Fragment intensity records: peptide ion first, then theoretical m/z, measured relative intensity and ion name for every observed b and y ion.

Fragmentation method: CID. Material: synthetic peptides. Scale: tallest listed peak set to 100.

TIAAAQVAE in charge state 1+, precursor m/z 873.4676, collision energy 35
mass:357.213 | intensity:2 | ann:b4; mass:428.250 | intensity:5 | ann:b5; mass:446.225 | intensity:8 | ann:y4; mass:517.262 | intensity:6 | ann:y5; mass:556.309 | intensity:14 | ann:b6
mass:588.299 | intensity:6 | ann:y6; mass:655.377 | intensity:100 | ann:b7; mass:659.336 | intensity:15 | ann:y7; mass:726.414 | intensity:51 | ann:b8; mass:772.420 | intensity:7 | ann:y8

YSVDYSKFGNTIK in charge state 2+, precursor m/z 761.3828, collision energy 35
mass:251.103 | intensity:14 | ann:b2; mass:260.197 | intensity:2 | ann:y2; mass:340.192 | intensity:2 | ann:y6++; mass:361.245 | intensity:7 | ann:y3; mass:422.198 | intensity:2 | ann:b7++
mass:447.756 | intensity:5 | ann:y8++; mass:465.198 | intensity:14 | ann:b4; mass:475.287 | intensity:12 | ann:y4; mass:495.732 | intensity:2 | ann:b8++; mass:524.243 | intensity:2 | ann:b9++
mass:529.287 | intensity:14 | ann:y9++; mass:532.309 | intensity:21 | ann:y5; mass:586.801 | intensity:21 | ann:y10++; mass:628.261 | intensity:14 | ann:b5; mass:631.788 | intensity:7 | ann:b11++
mass:636.335 | intensity:74 | ann:y11++; mass:679.377 | intensity:100 | ann:y6; mass:688.330 | intensity:10 | ann:b12++; mass:715.293 | intensity:17 | ann:b6; mass:807.472 | intensity:29 | ann:y7
mass:843.388 | intensity:7 | ann:b7; mass:894.504 | intensity:67 | ann:y8; mass:990.457 | intensity:10 | ann:b8; mass:1047.478 | intensity:7 | ann:b9; mass:1057.568 | intensity:43 | ann:y9
mass:1161.521 | intensity:7 | ann:b10; mass:1172.595 | intensity:38 | ann:y10; mass:1262.569 | intensity:10 | ann:b11; mass:1271.663 | intensity:7 | ann:y11; mass:1358.695 | intensity:7 | ann:y12
mass:1375.653 | intensity:10 | ann:b12

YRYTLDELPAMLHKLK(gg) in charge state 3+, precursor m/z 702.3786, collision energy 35
mass:242.121 | intensity:4 | ann:b3++; mass:251.671 | intensity:2 | ann:y3++; mass:261.156 | intensity:23 | ann:y1; mass:320.172 | intensity:13 | ann:b2; mass:349.187 | intensity:1 | ann:b5++
mass:374.240 | intensity:19 | ann:y2; mass:376.742 | intensity:8 | ann:y5++; mass:406.701 | intensity:6 | ann:b6++; mass:442.263 | intensity:26 | ann:y6++; mass:471.222 | intensity:15 | ann:b7++
mass:477.781 | intensity:8 | ann:y7++; mass:483.235 | intensity:4 | ann:b3; mass:502.335 | intensity:35 | ann:y3; mass:526.308 | intensity:100 | ann:y8++; mass:527.764 | intensity:15 | ann:b8++
mass:576.290 | intensity:11 | ann:b9++; mass:582.850 | intensity:37 | ann:y9++; mass:584.283 | intensity:8 | ann:b4; mass:611.809 | intensity:29 | ann:b10++; mass:639.394 | intensity:85 | ann:y4
mass:647.371 | intensity:14 | ann:y10++; mass:677.329 | intensity:23 | ann:b11++; mass:733.871 | intensity:11 | ann:b12++; mass:752.478 | intensity:44 | ann:y5; mass:761.427 | intensity:11 | ann:y12++
mass:802.401 | intensity:19 | ann:b13++; mass:812.394 | intensity:31 | ann:b6; mass:866.448 | intensity:32 | ann:b14++; mass:883.518 | intensity:21 | ann:y6; mass:893.482 | intensity:6 | ann:y14++
mass:922.990 | intensity:23 | ann:b15++; mass:941.436 | intensity:65 | ann:b7; mass:954.555 | intensity:20 | ann:y7; mass:971.533 | intensity:5 | ann:y15++; mass:1051.608 | intensity:49 | ann:y8
mass:1054.520 | intensity:71 | ann:b8; mass:1222.610 | intensity:10 | ann:b10; mass:1353.651 | intensity:6 | ann:b11; mass:1466.735 | intensity:6 | ann:b12

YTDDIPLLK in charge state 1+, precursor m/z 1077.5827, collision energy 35
mass:373.281 | intensity:2 | ann:y3; mass:470.334 | intensity:100 | ann:y4; mass:495.172 | intensity:4 | ann:b4; mass:583.418 | intensity:42 | ann:y5; mass:608.256 | intensity:6 | ann:b5
mass:698.445 | intensity:14 | ann:y6; mass:705.309 | intensity:6 | ann:b6; mass:813.472 | intensity:5 | ann:y7; mass:818.393 | intensity:23 | ann:b7; mass:914.519 | intensity:2 | ann:y8
mass:931.477 | intensity:15 | ann:b8

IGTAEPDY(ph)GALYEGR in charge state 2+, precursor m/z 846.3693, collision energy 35
mass:343.198 | intensity:2 | ann:b4; mass:361.183 | intensity:4 | ann:y3; mass:472.240 | intensity:9 | ann:b5; mass:524.246 | intensity:10 | ann:y4; mass:610.753 | intensity:18 | ann:y10++
mass:637.330 | intensity:5 | ann:y5; mass:675.274 | intensity:3 | ann:y11++; mass:684.320 | intensity:3 | ann:b7; mass:708.367 | intensity:3 | ann:y6; mass:710.793 | intensity:3 | ann:y12++
mass:761.317 | intensity:4 | ann:y13++; mass:765.389 | intensity:5 | ann:y7; mass:789.827 | intensity:3 | ann:y14++; mass:927.350 | intensity:2 | ann:b8; mass:1008.419 | intensity:7 | ann:y8
mass:1055.408 | intensity:2 | ann:b10; mass:1123.446 | intensity:3 | ann:y9; mass:1168.492 | intensity:5 | ann:b11; mass:1220.498 | intensity:100 | ann:y10; mass:1331.556 | intensity:13 | ann:b12
mass:1349.541 | intensity:5 | ann:y11; mass:1420.578 | intensity:2 | ann:y12; mass:1460.598 | intensity:3 | ann:b13

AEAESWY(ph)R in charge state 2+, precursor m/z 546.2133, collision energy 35
mass:175.119 | intensity:3 | ann:y1; mass:201.087 | intensity:42 | ann:b2; mass:272.124 | intensity:20 | ann:b3; mass:346.134 | intensity:1 | ann:y4++; mass:401.167 | intensity:33 | ann:b4
mass:410.655 | intensity:1 | ann:y5++; mass:418.149 | intensity:23 | ann:y2; mass:446.173 | intensity:40 | ann:y6++; mass:488.199 | intensity:13 | ann:b5; mass:510.695 | intensity:8 | ann:y7++
mass:604.228 | intensity:35 | ann:y3; mass:674.278 | intensity:7 | ann:b6; mass:691.260 | intensity:100 | ann:y4; mass:820.303 | intensity:26 | ann:y5; mass:891.340 | intensity:91 | ann:y6
mass:917.308 | intensity:3 | ann:b7

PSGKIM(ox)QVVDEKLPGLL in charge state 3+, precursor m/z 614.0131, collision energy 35
mass:185.092 | intensity:1 | ann:b2; mass:242.114 | intensity:1 | ann:b3; mass:245.186 | intensity:8 | ann:y2; mass:302.207 | intensity:1 | ann:y3; mass:315.668 | intensity:2 | ann:b6++
mass:370.208 | intensity:6 | ann:b4; mass:379.697 | intensity:2 | ann:b7++; mass:385.245 | intensity:1 | ann:y7++; mass:399.260 | intensity:28 | ann:y4; mass:429.231 | intensity:38 | ann:b8++
mass:478.765 | intensity:19 | ann:b9++; mass:483.293 | intensity:25 | ann:b5; mass:492.292 | intensity:3 | ann:y9++; mass:512.344 | intensity:9 | ann:y5; mass:536.279 | intensity:18 | ann:b10++
mass:541.826 | intensity:6 | ann:y10++; mass:600.800 | intensity:10 | ann:b11++; mass:605.856 | intensity:63 | ann:y11++; mass:630.328 | intensity:4 | ann:b6; mass:640.439 | intensity:8 | ann:y6
mass:664.848 | intensity:7 | ann:b12++; mass:679.373 | intensity:6 | ann:y12++; mass:721.390 | intensity:56 | ann:b13++; mass:758.387 | intensity:4 | ann:b7; mass:769.482 | intensity:20 | ann:y7
mass:798.427 | intensity:34 | ann:b15++; mass:799.963 | intensity:15 | ann:y14++; mass:828.474 | intensity:18 | ann:y15++; mass:854.969 | intensity:100 | ann:b16++; mass:857.455 | intensity:7 | ann:b8
mass:871.990 | intensity:28 | ann:y16++; mass:884.509 | intensity:35 | ann:y8; mass:956.523 | intensity:3 | ann:b9; mass:983.577 | intensity:33 | ann:y9; mass:1082.646 | intensity:4 | ann:y10

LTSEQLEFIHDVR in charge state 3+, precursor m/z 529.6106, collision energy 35
mass:215.139 | intensity:7 | ann:b2; mass:274.187 | intensity:10 | ann:y2; mass:393.716 | intensity:4 | ann:y6++; mass:458.238 | intensity:5 | ann:y7++; mass:514.780 | intensity:4 | ann:y8++
mass:578.809 | intensity:2 | ann:y9++; mass:639.357 | intensity:3 | ann:y5; mass:643.330 | intensity:4 | ann:y10++; mass:657.322 | intensity:7 | ann:b11++; mass:686.846 | intensity:100 | ann:y11++
mass:737.370 | intensity:20 | ann:y12++

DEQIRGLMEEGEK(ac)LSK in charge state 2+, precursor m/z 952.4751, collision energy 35
mass:347.229 | intensity:7 | ann:y3; mass:373.135 | intensity:2 | ann:b3; mass:486.219 | intensity:3 | ann:b4; mass:517.334 | intensity:17 | ann:y4; mass:601.280 | intensity:1 | ann:b10++
mass:629.790 | intensity:1 | ann:b11++; mass:642.321 | intensity:12 | ann:b5; mass:646.377 | intensity:3 | ann:y5; mass:694.312 | intensity:1 | ann:b12++; mass:699.342 | intensity:2 | ann:b6
mass:703.398 | intensity:23 | ann:y6; mass:709.869 | intensity:3 | ann:y12++; mass:766.411 | intensity:8 | ann:y13++; mass:779.364 | intensity:4 | ann:b13++; mass:812.426 | intensity:9 | ann:b7
mass:830.440 | intensity:29 | ann:y14++; mass:832.441 | intensity:16 | ann:y7; mass:835.906 | intensity:3 | ann:b14++; mass:879.422 | intensity:3 | ann:b15++; mass:894.962 | intensity:100 | ann:y15++
mass:943.467 | intensity:82 | ann:b8; mass:961.484 | intensity:5 | ann:y8; mass:1072.509 | intensity:28 | ann:b9; mass:1092.524 | intensity:10 | ann:y9; mass:1201.552 | intensity:34 | ann:b10
mass:1205.608 | intensity:2 | ann:y10; mass:1258.573 | intensity:3 | ann:b11; mass:1262.630 | intensity:14 | ann:y11; mass:1387.616 | intensity:27 | ann:b12; mass:1418.731 | intensity:3 | ann:y12
mass:1531.815 | intensity:1 | ann:y13; mass:1557.721 | intensity:15 | ann:b13; mass:1670.805 | intensity:21 | ann:b14; mass:1757.837 | intensity:5 | ann:b15

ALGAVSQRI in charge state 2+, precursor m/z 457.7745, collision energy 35
mass:185.128 | intensity:18 | ann:b2; mass:242.150 | intensity:13 | ann:b3; mass:288.203 | intensity:6 | ann:y2; mass:301.685 | intensity:3 | ann:y5++; mass:313.187 | intensity:33 | ann:b4
mass:365.714 | intensity:14 | ann:y7++; mass:392.227 | intensity:34 | ann:b8++; mass:412.255 | intensity:44 | ann:b5; mass:416.262 | intensity:12 | ann:y3; mass:422.256 | intensity:6 | ann:y8++
mass:499.287 | intensity:6 | ann:b6; mass:503.294 | intensity:100 | ann:y4; mass:602.362 | intensity:67 | ann:y5; mass:627.346 | intensity:3 | ann:b7; mass:673.399 | intensity:7 | ann:y6
mass:730.421 | intensity:72 | ann:y7; mass:783.447 | intensity:3 | ann:b8

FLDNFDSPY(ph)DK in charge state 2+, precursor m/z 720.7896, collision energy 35
mass:261.160 | intensity:13 | ann:b2; mass:262.140 | intensity:5 | ann:y2; mass:376.187 | intensity:13 | ann:b3; mass:476.178 | intensity:1 | ann:y7++; mass:490.230 | intensity:11 | ann:b4
mass:505.169 | intensity:6 | ann:y3; mass:533.200 | intensity:2 | ann:y8++; mass:590.713 | intensity:9 | ann:y9++; mass:602.222 | intensity:85 | ann:y4; mass:637.298 | intensity:29 | ann:b5
mass:647.255 | intensity:8 | ann:y10++; mass:689.254 | intensity:100 | ann:y5; mass:752.325 | intensity:41 | ann:b6; mass:804.281 | intensity:88 | ann:y6; mass:839.357 | intensity:16 | ann:b7
mass:936.410 | intensity:2 | ann:b8; mass:951.350 | intensity:32 | ann:y7; mass:1065.392 | intensity:30 | ann:y8; mass:1179.439 | intensity:5 | ann:b9; mass:1180.419 | intensity:79 | ann:y9
mass:1293.504 | intensity:3 | ann:y10; mass:1294.466 | intensity:8 | ann:b10

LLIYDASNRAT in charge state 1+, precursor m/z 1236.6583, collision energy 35
mass:461.247 | intensity:2 | ann:y4; mass:548.279 | intensity:3 | ann:y5; mass:618.350 | intensity:3 | ann:b5; mass:619.316 | intensity:100 | ann:y6; mass:689.387 | intensity:1 | ann:b6
mass:734.343 | intensity:4 | ann:y7; mass:776.419 | intensity:1 | ann:b7; mass:897.406 | intensity:2 | ann:y8; mass:1010.490 | intensity:3 | ann:y9; mass:1046.563 | intensity:51 | ann:b9
mass:1117.600 | intensity:28 | ann:b10; mass:1123.574 | intensity:2 | ann:y10

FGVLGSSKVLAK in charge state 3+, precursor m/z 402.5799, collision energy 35
mass:147.113 | intensity:2 | ann:y1; mass:205.097 | intensity:25 | ann:b2; mass:279.702 | intensity:3 | ann:y5++; mass:304.166 | intensity:19 | ann:b3; mass:323.218 | intensity:4 | ann:y6++
mass:366.734 | intensity:6 | ann:y7++; mass:388.719 | intensity:6 | ann:b8++; mass:395.245 | intensity:46 | ann:y8++; mass:417.250 | intensity:3 | ann:b4; mass:451.787 | intensity:86 | ann:y9++
mass:474.271 | intensity:1 | ann:b5; mass:501.321 | intensity:71 | ann:y10++; mass:529.832 | intensity:100 | ann:y11++; mass:530.313 | intensity:71 | ann:b11++; mass:558.397 | intensity:3 | ann:y5
mass:561.303 | intensity:3 | ann:b6; mass:645.429 | intensity:2 | ann:y6; mass:648.335 | intensity:3 | ann:b7; mass:732.461 | intensity:1 | ann:y7; mass:789.483 | intensity:5 | ann:y8